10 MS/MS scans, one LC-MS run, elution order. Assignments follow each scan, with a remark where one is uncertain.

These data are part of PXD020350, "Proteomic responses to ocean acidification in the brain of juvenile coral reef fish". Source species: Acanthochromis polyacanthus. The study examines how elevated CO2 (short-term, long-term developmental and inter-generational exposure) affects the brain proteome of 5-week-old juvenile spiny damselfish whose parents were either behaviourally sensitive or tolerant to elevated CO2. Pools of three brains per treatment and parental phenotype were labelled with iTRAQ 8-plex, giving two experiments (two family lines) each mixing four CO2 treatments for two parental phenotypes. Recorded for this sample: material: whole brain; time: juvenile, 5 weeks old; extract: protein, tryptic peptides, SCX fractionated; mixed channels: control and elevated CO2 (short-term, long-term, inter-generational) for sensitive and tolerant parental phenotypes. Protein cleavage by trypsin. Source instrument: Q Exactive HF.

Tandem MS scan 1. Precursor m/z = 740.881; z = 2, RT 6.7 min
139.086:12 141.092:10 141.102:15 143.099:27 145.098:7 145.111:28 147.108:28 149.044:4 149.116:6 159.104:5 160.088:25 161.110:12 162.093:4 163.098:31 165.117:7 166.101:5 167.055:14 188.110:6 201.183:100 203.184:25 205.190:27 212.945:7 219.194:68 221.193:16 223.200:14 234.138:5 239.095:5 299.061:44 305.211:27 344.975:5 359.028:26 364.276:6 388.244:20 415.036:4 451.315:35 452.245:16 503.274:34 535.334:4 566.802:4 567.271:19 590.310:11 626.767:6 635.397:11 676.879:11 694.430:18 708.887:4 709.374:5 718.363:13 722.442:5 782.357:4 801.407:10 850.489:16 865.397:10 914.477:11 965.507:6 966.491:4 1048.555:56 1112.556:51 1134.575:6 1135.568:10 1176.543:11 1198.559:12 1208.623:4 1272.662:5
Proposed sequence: [+304.2054]-M[+15.9949]DSQM[+15.9949]TK[+304.2054] 0.90
Marked peaks:
y1 451.315
y5 914.477
b1 452.245
b2 567.271
b4 782.357
y2-NH3 535.334
y3-CH4SO 635.397
y5-CH4SO 850.489
y6-CH4SO 965.507
b2-CH4SO 503.274
b4-CH4SO 718.363
b5-CH4SO 865.397
intact tag 305.211

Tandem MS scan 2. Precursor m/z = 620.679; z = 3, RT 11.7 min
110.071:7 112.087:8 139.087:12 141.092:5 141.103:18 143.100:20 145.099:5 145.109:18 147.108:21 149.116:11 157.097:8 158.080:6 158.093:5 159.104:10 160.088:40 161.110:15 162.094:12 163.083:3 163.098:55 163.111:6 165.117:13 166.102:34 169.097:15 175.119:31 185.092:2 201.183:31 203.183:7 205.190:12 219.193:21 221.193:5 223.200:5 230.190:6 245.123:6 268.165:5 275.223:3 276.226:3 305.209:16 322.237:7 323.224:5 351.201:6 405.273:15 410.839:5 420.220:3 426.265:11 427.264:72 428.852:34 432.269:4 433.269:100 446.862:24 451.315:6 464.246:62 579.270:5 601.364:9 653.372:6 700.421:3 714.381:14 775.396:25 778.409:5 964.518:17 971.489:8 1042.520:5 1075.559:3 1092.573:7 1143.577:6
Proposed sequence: [+304.2054]-QPAVTAGRPVDTTSR 0.99
Marked peaks:
y1 175.119
y4 464.246
y5 579.270
y7 775.396
y14²⁺ 714.381
b1 433.269
b3 601.364
b4 700.421
y1-NH3 158.093
y2-NH3 245.123
y9-NH3 971.489
y10-NH3 1042.520
y11-NH3 1143.577
a1 405.273
int. PAV 268.165
imm(R-NH3) 112.087
intact tag 305.209

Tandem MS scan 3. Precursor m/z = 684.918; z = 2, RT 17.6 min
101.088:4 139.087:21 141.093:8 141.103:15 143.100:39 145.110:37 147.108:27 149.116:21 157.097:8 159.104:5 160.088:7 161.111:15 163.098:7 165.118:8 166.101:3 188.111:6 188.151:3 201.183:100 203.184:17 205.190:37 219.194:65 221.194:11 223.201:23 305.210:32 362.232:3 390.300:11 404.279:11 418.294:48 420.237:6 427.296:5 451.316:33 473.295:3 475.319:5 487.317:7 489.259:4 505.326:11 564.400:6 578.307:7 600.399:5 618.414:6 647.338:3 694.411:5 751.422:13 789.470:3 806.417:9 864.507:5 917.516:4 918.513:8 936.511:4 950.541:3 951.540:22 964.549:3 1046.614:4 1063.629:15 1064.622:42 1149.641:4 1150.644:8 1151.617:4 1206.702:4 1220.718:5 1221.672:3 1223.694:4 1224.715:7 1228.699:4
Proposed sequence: [+304.2054]-ISLGGGEK[+304.2054] 0.99
Marked peaks:
y1 451.316
y4 694.411
y5 751.422
y6 864.507
y7 951.540
b1 418.294
b2 505.326
b3 618.414
b6 789.470
b7 918.513
b2-H2O 487.317
b3-H2O 600.399
a1 390.300
intact tag 305.210

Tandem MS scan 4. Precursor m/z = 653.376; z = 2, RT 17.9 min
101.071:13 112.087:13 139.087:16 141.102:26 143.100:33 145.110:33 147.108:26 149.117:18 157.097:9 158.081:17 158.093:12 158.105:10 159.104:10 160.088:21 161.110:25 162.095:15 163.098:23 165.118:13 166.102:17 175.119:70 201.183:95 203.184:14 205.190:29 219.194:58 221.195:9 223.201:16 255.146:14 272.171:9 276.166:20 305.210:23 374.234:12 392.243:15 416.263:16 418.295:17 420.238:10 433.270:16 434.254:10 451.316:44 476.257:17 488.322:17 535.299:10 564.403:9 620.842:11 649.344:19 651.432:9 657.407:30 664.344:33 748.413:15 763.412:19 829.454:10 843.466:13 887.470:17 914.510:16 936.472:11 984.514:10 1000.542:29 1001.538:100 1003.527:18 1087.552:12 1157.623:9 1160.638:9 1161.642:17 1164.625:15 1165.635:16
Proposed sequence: [+304.2054]-SAADVIAQAR 0.90
Marked peaks:
y1 175.119
y6 657.407
y8 843.466
y9 914.510
b1 392.243
b4 649.344
b5 748.413
y1-NH3 158.093
imm(Q) 101.071
imm(R-NH3) 112.087
intact tag 305.210

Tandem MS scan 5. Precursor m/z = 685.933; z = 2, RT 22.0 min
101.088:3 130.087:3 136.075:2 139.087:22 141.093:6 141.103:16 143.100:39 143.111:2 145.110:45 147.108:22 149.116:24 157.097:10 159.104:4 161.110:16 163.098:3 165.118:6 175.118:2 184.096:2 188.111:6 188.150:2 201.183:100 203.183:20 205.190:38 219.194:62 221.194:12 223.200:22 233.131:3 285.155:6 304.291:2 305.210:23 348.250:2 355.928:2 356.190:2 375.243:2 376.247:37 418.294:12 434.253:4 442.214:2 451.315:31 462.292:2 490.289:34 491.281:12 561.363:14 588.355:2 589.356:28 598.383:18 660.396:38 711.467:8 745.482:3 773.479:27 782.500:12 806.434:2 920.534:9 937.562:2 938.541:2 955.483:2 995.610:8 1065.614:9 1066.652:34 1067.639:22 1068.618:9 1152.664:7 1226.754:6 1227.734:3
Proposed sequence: [+304.2054]-ANVAIFK[+304.2054] 0.99
Marked peaks:
y1 451.315
y2 598.383
y3 711.467
y4 782.500
y6 995.610
b1 376.247
b2 490.289
b3 589.356
b4 660.396
b5 773.479
b6 920.534
a1 348.250
a2 462.292
a3 561.363
a5 745.482
int. NVA 285.155
intact tag 305.210

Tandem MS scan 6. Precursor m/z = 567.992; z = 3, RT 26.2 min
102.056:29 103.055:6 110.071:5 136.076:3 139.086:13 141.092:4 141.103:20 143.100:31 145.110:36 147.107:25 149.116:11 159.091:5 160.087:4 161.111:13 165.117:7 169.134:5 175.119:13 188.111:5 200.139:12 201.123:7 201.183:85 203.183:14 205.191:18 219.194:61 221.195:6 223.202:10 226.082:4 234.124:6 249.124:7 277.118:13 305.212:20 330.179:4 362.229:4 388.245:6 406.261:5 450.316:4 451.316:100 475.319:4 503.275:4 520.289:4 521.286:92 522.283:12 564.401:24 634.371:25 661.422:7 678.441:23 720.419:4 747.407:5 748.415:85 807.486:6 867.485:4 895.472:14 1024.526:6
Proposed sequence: [+304.2054]-TDLNFENLK[+304.2054] 0.99
Marked peaks:
y1 451.316
y2 564.401
y3 678.441
y4 807.486
b1 406.261
b2 521.286
b3 634.371
b4 748.415
b5 895.472
b6 1024.526
y3-NH3 661.422
b2-H2O 503.275
a4 720.419
a5 867.485
int. FE-CO 249.124
int. FE 277.118
imm(E) 102.056
intact tag 305.212

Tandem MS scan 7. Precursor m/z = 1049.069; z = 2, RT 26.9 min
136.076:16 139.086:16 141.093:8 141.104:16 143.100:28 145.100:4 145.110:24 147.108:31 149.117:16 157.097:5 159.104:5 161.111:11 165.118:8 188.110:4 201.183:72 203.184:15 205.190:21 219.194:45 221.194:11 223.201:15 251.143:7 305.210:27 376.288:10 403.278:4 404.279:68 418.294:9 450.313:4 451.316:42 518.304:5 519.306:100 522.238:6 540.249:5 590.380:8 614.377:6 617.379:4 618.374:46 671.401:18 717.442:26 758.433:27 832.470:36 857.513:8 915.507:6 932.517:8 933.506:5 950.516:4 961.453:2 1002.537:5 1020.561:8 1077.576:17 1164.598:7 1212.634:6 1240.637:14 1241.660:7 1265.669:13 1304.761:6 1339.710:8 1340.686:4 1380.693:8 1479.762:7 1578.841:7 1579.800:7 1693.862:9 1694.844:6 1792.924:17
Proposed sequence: [+304.2054]-VDVVDTSGYVSGYK[+304.2054] 0.99
Marked peaks:
y1 451.316
y2 614.377
y3 671.401
y4 758.433
y5 857.513
y8 1164.598
y9 1265.669
y10 1380.693
y11 1479.762
y12 1578.841
y13 1693.862
b1 404.279
b2 519.306
b3 618.374
b4 717.442
b5 832.470
b6 933.506
b7 1020.561
b8 1077.576
b9 1240.637
b10 1339.710
b6-H2O 915.507
b7-H2O 1002.537
a1 376.288
a3 590.380
a9 1212.634
imm(Y) 136.076
intact tag 305.210

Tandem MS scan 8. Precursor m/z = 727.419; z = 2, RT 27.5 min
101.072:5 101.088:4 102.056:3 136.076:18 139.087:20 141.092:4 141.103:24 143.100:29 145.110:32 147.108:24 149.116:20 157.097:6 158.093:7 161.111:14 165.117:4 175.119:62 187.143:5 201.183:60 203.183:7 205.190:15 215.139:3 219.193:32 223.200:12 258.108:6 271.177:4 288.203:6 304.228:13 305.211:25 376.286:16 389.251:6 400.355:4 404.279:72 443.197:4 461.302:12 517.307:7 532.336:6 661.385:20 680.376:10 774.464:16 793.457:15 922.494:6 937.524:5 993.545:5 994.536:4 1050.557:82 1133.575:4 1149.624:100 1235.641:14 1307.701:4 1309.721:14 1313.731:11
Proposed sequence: [+304.2054]-VGAELYQTLR 0.99
Marked peaks:
y1 175.119
y2 288.203
y3 389.251
y4 517.307
y5 680.376
y6 793.457
y7 922.494
y8 993.545
y9 1050.557
b1 404.279
b2 461.302
b3 532.336
b4 661.385
b5 774.464
b6 937.524
y1-NH3 158.093
y2-NH3 271.177
b8-NH3 1149.624
a1 376.286
int. TL-CO 187.143
int. TL 215.139
int. GAE 258.108
imm(Q) 101.072
imm(E) 102.056
imm(Y) 136.076
intact tag 305.211

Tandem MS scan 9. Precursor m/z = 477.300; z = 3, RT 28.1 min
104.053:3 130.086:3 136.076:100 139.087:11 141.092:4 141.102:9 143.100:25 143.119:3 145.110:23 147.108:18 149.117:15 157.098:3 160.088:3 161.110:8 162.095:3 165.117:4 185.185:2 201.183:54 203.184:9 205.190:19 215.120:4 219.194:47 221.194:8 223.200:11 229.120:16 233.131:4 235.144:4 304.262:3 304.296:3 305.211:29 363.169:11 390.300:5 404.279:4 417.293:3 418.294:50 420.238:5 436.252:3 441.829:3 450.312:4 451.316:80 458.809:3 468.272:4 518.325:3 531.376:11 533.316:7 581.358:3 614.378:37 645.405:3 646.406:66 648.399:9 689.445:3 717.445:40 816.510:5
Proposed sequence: [+304.2054]-ILDAVYK[+304.2054] 0.50; [+304.2054]-LLDAVYK[+304.2054] 0.50
These differ only by I and L, which have the same mass.
Marked peaks under the best match:
y1 451.316
y2 614.378
b1 418.294
b2 531.376
b3 646.406
b4 717.445
b5 816.510
a1 390.300
a4 689.445
imm(Y) 136.076
intact tag 305.211

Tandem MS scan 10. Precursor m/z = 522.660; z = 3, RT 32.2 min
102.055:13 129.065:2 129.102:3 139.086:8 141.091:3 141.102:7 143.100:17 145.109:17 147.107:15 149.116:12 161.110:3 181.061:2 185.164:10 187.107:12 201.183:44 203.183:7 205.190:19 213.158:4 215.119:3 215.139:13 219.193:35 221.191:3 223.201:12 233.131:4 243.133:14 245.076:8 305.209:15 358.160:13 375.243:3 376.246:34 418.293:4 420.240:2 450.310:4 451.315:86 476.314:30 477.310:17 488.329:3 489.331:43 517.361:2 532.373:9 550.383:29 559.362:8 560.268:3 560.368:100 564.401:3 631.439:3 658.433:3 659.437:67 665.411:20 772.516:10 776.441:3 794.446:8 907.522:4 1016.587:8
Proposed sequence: [+304.2054]-ALAVLEDVK[+304.2054] 0.99
Marked peaks:
y1 451.315
y2 550.383
y3 665.411
y4 794.446
y5 907.522
b1 376.246
b2 489.331
b3 560.368
b4 659.437
b5 772.516
b7 1016.587
y4-H2O 776.441
a3 532.373
a4 631.439
int. VL-CO 185.164
int. VL 213.158
int. LE-CO 215.139
int. LE 243.133
int. ED 245.076
int. LED 358.160
imm(E) 102.055
intact tag 305.209